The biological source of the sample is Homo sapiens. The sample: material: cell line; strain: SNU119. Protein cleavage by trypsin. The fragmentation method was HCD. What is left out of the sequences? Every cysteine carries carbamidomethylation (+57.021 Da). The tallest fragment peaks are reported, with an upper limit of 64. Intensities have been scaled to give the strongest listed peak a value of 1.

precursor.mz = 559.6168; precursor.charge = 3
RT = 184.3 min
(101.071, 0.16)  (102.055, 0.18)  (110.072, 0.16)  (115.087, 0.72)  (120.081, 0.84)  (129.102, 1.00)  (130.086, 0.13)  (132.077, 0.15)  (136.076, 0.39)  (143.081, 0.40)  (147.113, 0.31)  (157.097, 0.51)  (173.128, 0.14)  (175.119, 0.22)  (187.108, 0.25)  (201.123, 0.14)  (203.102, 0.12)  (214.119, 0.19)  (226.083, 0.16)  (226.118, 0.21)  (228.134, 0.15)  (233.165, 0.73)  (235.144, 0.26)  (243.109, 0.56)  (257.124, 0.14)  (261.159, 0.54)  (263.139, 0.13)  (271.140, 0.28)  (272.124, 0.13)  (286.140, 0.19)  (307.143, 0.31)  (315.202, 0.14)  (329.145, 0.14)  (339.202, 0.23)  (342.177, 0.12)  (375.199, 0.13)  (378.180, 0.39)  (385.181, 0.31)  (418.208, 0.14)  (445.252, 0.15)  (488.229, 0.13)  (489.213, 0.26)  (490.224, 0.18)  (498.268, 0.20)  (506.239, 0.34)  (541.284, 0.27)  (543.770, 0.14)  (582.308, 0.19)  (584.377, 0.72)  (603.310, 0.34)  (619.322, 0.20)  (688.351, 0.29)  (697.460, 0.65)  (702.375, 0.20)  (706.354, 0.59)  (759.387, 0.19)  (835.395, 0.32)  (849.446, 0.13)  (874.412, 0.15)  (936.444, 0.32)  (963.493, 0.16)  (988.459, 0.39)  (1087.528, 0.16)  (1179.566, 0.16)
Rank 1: [Carbamyl]-VNQIGSVTESIQACK
Chance of being right: 50%
Could also be: [Carbamyl]-VNQIGSVTESLQACK (prob. 50%)
These differ only by I and L, which have the same mass.
Labelled peaks (best match): y1-H2O at 129.102, a1 at 115.087, y6 at 706.354, b1 at 143.081, y3 at 378.180, y4 at 506.239, y8 at 936.444, y7 at 835.395, y2 at 307.143, y1 at 147.113, b3 at 385.181, y6-H2O at 688.351, y4-NH3 at 489.213, y5 at 619.322, b4 at 498.268, E immonium at 102.055, y11 at 1179.566, Q immonium at 101.071, b2 at 257.124, y1-NH3 at 130.086, y4-H2O at 488.229